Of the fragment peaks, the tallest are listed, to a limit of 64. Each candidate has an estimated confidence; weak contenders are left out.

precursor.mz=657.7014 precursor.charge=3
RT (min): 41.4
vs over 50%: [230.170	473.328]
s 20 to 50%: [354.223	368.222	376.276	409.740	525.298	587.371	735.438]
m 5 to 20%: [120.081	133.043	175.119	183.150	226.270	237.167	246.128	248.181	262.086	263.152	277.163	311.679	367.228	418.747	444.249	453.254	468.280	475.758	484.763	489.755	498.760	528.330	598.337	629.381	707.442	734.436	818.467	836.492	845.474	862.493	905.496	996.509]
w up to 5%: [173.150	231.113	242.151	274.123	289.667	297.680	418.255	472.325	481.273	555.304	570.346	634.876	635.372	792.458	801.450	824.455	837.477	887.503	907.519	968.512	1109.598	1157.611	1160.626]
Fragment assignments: {"y1": 376.28, "y2": 473.33, "y2^2": 237.17, "y3": 587.37, "y4": 734.44, "y5": 862.49, "b1": 367.23, "b2": 468.28, "b3": 525.30, "b3^2": 263.15, "b4^2": 311.68, "b5": 735.44, "b5^2": 368.22, "b6": 836.49, "b6^2": 418.75, "b7": 996.51, "b7^2": 498.76, "b8": 1109.60, "b8^2": 555.30, "y3-17": 570.35, "y5-17": 845.47, "b6-18": 818.47, "b6-18^2": 409.74, "b7-18^2": 489.76, "a5": 707.44, "a7": 968.51, "int(LQ)": 242.15, "int(C[Carbamidomethyl]L-28)": 246.13, "int(TC[Carbamidomethyl])": 262.09, "int(C[Carbamidomethyl]L)": 274.12, "imm F": 120.08, "imm C(cam)": 133.04, "whole tag": 230.17}
Likeliest peptide: [TMT6plex]-HTGPITC[Carbamidomethyl]LQFNPK[TMT6plex] [firm]
Modifications: a TMT 6/10/11-plex tag on the N-terminus, carbamidomethylation on C7 and a TMT 6/10/11-plex tag on K13; Molecular formula: C83[13C]8H145N21[15N]2O23S; Mass error: +0.5 ppm; Intensity explained: 70%; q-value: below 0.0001; Protein: WD repeat-containing protein 82 (WDR82, Q6UXN9); Residues: 281-293; Species: Homo sapiens; Measured neutral mass: 1970.082 Da; Order taken from the database: none

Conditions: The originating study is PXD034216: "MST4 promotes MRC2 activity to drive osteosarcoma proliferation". Sample origin: Homo sapiens. Recorded for this sample: strain: SaOS-2; material: osteosarcoma cells; tmt mix: MST4 overexpression and empty vector control, three replicates each. Proteins were cut into peptides with trypsin. For these measurements the instrument was Orbitrap Fusion and fragmentation was done by HCD.